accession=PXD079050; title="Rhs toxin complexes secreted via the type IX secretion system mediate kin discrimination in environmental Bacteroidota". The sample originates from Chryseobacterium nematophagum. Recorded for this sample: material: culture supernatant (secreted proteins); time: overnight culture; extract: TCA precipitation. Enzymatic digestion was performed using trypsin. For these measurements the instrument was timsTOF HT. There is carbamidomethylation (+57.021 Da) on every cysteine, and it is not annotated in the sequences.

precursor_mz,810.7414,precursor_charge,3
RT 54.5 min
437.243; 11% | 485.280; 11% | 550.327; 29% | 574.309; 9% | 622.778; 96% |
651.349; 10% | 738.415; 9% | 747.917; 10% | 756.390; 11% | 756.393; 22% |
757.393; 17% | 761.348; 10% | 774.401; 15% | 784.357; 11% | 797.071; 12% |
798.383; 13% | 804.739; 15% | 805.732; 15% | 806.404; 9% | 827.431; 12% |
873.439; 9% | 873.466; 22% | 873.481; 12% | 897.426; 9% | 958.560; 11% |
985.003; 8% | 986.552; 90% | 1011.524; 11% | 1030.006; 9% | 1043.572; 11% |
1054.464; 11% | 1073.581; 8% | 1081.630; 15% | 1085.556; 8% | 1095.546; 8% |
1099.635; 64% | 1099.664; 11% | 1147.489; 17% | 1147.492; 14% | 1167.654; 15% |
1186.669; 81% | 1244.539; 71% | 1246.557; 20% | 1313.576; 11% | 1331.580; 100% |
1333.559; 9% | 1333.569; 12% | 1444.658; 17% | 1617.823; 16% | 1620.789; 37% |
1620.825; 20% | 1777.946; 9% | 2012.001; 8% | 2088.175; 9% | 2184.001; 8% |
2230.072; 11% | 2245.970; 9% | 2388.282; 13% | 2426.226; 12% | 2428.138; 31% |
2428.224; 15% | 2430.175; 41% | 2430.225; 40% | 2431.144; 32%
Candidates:
1. SLATKGDTVLLSPCCASFDLFK (probable)
Formula: C107H172N26O34S2; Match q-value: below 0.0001; Order not shown by the fragments: S1-L2, A3-T8, S17-K22
Marked peaks: 756.393 [y6], 827.431 [y7], 1147.492 [y9], 1244.539 [y10], 622.778 [y10^2], 1331.580 [y11], 1444.658 [y12], 2230.072 [y20], 774.401 [b8], 873.466 [b9], 437.243 [b9^2], 986.552 [b10], 1099.635 [b11], 550.327 [b11^2], 1186.669 [b12], 651.349 [y5-H2O], 1313.576 [y11-H2O], 756.390 [b8-H2O], 1081.630 [b11-H2O], 958.560 [a10], 804.739 [precursor-H2O^3], 757.393 [y6 M+1]